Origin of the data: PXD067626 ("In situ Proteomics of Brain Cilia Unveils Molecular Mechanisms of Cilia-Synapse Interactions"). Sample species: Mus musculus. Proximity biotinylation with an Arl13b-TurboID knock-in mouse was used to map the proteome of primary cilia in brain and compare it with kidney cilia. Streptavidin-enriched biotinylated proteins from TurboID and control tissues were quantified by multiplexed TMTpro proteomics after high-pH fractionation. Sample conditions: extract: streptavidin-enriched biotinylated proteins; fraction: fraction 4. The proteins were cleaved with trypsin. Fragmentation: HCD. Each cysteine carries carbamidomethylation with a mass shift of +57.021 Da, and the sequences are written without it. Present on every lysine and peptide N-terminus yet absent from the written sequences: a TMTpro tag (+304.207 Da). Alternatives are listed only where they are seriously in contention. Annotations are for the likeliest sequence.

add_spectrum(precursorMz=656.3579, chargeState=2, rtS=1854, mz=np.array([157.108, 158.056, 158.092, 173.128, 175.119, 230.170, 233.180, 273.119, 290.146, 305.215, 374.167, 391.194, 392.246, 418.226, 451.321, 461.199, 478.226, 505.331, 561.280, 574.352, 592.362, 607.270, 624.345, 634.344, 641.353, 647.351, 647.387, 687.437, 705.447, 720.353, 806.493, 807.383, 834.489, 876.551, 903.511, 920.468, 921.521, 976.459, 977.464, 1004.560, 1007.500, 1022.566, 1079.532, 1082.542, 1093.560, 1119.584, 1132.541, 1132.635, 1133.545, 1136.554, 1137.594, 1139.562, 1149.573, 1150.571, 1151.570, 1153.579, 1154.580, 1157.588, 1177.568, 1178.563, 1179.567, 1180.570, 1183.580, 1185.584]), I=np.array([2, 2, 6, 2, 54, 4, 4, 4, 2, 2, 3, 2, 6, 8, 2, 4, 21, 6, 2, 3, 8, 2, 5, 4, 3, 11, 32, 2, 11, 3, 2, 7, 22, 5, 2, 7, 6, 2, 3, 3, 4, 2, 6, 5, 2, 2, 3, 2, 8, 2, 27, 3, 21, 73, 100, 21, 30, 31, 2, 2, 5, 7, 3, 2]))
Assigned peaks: 157.108 [y1-H2O], 158.092 [y1-NH3], 175.119 [y1], 273.119 [y2-NH3], 290.146 [y2], 305.215 [whole tag], 374.167 [y3-NH3], 391.194 [y3], 392.246 [b1], 461.199 [y4-NH3], 478.226 [y4], 505.331 [b2], 574.352 [b3-H2O], 592.362 [b3], 607.270 [y5], 647.351 [parent-H2O^2], 687.437 [b4-H2O], 705.447 [b4], 720.353 [y6], 806.493 [a5], 807.383 [y7], 834.489 [b5], 903.511 [b6-H2O], 920.468 [y8], 921.521 [b6], 1004.560 [b7-H2O], 1022.566 [b7], 1119.584 [b8-H2O], 1137.594 [b8]
Best candidate: SLSLESTDR, near certain
Modified residues: only the fixed ones
Calculated monoisotopic mass: 1310.7002 Da
Precursor error: +0.8 ppm
Cleavages seen: 8 of 8
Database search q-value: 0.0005
Protein: Serine/threonine-protein kinase MRCK alpha (Cdc42bpa, Q3UU96)
Neutral mass: 1310.701 Da
Order taken from the database: none